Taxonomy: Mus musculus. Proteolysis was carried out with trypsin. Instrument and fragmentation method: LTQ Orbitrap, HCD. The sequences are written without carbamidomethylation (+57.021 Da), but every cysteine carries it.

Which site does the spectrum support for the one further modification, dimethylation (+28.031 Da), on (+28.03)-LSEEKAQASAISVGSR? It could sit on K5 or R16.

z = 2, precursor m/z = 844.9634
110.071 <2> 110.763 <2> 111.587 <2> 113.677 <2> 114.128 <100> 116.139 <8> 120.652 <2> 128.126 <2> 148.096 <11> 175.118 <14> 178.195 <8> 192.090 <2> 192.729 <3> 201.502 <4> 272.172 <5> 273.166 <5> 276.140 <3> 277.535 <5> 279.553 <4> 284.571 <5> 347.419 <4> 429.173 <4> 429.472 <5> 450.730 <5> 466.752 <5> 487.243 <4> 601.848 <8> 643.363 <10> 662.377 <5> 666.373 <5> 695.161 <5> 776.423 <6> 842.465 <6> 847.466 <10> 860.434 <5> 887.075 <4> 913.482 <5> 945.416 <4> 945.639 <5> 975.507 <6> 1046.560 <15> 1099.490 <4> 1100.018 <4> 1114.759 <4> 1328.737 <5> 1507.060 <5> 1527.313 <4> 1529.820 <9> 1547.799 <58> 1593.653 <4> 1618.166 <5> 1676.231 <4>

For y1+ at 175.118, y9+ at 847.466 and y11+ at 1046.560, K5 gives a match and placement on R16 gives none. The position is K5, as in (+28.03)-LSEEK(+28.03)AQASAISVGSR.

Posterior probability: 0.90
Fragment assignments: 114.13 a1+; 1547.80 y15+; 1046.56 y11+; 175.12 y1+; 847.47 y9+; 643.36 b5+; 1529.82 y15-H2O+; 601.85 y12++; 776.42 y8+; 975.51 y10+; 842.47 b7+; 666.37 y13++; 913.48 b8+; 487.24 b4+